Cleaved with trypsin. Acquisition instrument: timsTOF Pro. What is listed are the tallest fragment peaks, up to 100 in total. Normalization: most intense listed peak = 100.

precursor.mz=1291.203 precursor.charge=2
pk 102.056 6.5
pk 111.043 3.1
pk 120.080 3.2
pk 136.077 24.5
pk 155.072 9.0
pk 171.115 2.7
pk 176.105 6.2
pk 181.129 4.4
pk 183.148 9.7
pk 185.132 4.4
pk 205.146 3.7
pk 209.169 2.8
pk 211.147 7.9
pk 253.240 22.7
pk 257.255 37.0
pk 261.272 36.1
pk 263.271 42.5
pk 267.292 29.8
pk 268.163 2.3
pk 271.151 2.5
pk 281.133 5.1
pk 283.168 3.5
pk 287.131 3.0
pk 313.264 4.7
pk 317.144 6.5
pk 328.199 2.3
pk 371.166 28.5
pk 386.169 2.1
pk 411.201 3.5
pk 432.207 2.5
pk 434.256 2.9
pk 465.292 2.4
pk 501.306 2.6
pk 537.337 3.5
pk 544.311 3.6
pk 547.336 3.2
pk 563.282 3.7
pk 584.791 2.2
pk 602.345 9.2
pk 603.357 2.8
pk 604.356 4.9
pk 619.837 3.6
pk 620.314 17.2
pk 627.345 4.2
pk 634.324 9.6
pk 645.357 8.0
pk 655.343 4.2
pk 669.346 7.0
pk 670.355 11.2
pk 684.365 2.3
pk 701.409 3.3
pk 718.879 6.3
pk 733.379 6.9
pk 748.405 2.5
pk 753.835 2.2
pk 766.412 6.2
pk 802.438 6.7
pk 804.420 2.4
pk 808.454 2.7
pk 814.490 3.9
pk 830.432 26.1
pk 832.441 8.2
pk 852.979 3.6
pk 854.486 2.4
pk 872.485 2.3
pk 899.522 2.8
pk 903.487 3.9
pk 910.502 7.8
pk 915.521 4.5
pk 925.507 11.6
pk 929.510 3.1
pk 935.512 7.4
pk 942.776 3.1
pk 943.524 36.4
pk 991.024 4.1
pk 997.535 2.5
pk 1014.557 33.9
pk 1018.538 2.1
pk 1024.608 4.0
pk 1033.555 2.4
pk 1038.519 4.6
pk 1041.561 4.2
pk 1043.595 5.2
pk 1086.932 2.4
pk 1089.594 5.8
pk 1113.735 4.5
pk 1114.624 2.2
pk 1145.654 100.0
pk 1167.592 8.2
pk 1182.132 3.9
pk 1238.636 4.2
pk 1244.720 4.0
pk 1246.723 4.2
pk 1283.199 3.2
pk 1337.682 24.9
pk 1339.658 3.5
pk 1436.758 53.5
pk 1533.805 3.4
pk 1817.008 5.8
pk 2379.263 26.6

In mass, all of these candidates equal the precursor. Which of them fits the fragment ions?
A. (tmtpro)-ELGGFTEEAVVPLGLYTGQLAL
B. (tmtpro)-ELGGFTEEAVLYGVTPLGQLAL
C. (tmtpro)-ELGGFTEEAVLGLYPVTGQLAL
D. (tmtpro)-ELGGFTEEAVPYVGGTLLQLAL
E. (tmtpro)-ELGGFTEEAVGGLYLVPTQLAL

A fits best. Matches (b and y ions) = 16 for A, 10 for B, 12 for C, 9 for D and 9 for E.

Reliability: 99%
Annotated peaks: 102.06 (imm. E), 120.08 (imm. F), 136.08 (imm. Y), 268.16 (internal PLG), 434.26 (b1), 501.31 (y5), 544.31 (internal PLGLY), 547.34 (b2), 602.35 (y6), 604.36 (b3), 645.36 (internal PLGLYT), 808.45 (b5), 935.51 (y9), 1145.65 (y11), 1167.59 (b8), 1238.64 (b9), 1244.72 (y12), 1337.68 (b10), 1436.76 (b11), 1533.81 (b12), 1817.01 (b15), 2379.26 (b20)